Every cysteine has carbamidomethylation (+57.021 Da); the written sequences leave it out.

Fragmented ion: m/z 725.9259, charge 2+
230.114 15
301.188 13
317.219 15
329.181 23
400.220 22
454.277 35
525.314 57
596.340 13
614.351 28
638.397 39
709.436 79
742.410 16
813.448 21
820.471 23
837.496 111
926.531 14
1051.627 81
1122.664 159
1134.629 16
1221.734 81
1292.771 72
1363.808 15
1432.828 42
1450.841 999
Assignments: 317.219 [y3] | 454.277 [y4] | 525.314 [y5] | 638.397 [y6] | 709.436 [y7] | 837.496 [y8] | 1051.627 [y9] | 1122.664 [y10] | 1221.734 [y11] | 1292.771 [y12] | 1363.808 [y13] | 230.114 [b3] | 329.181 [b4] | 400.220 [b5] | 614.351 [b6] | 742.410 [b7] | 813.448 [b8] | 926.531 [b9] | 1134.629 [b11] | 820.471 [y8-NH3] | 301.188 [a4] | 1450.841 [precursor]
Shortlist: {"SAAVAK[hydroxyisobutyryl]QALAHGLK": "probable"}
Chemical formula: C64H111N19O19 | Calculated monoisotopic mass: 1449.8304 Da | Mass error: +4.7 ppm | Bond coverage: 11 of 13 | Protein: Aconitate hydratase, mitochondrial (Aco2, Q99KI0) | Precursor neutral mass: 1449.837 Da

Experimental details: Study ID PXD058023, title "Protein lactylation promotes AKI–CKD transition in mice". The sample derives from Mus musculus. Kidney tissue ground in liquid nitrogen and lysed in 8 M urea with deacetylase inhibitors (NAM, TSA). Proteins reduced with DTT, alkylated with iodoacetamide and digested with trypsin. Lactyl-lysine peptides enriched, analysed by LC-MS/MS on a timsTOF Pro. Sample details: material: kidney. The digest was prepared with trypsin. Instrument: timsTOF Pro. Processing: isotope clusters collapsed and converted to charge 1; other peaks left as measured.